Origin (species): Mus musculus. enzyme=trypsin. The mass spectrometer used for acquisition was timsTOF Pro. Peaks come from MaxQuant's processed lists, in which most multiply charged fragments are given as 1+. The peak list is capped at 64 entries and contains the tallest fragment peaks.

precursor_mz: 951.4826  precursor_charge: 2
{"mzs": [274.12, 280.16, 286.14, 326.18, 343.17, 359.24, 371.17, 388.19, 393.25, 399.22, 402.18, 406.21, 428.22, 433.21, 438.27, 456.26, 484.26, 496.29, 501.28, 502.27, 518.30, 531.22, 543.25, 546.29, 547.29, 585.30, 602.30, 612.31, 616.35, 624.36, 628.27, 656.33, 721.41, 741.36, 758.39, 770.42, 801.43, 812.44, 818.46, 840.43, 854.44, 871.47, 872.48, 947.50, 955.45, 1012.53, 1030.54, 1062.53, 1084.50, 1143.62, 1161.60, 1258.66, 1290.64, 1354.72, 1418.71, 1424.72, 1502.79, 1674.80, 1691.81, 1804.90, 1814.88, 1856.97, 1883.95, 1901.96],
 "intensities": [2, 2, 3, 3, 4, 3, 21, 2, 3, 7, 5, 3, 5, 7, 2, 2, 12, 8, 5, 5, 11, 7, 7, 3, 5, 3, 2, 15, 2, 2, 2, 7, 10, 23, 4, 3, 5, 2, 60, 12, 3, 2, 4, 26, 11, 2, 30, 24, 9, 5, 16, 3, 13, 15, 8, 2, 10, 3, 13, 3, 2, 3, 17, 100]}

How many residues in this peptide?
Number of residues: 16.

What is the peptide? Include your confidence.
PLC(+57.02)LQEVDEPPQHALR
ID confidence: 99%

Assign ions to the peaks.
359.24 [y3]; 496.29 [y4]; 624.36 [y5]; 721.41 [y6]; 818.46 [y7]; 947.50 [y8]; 1062.53 [y9]; 1161.60 [y10]; 1290.64 [y11]; 1418.71 [y12]; 1691.81 [y14]; 1804.90 [y15]; 371.17 [b3]; 484.26 [b4]; 612.31 [b5]; 741.36 [b6]; 840.43 [b7]; 955.45 [b8]; 1084.50 [b9]; 801.43 [y7-NH3]; 1674.80 [y14-NH3]; 343.17 [a3]; 456.26 [a4]; 812.44 [a7]; 1901.96 [parent]; 274.12 [internal-LC(+57.02)]; 402.18 [internal-C(+57.02)LQ]; 531.22 [internal-C(+57.02)LQE]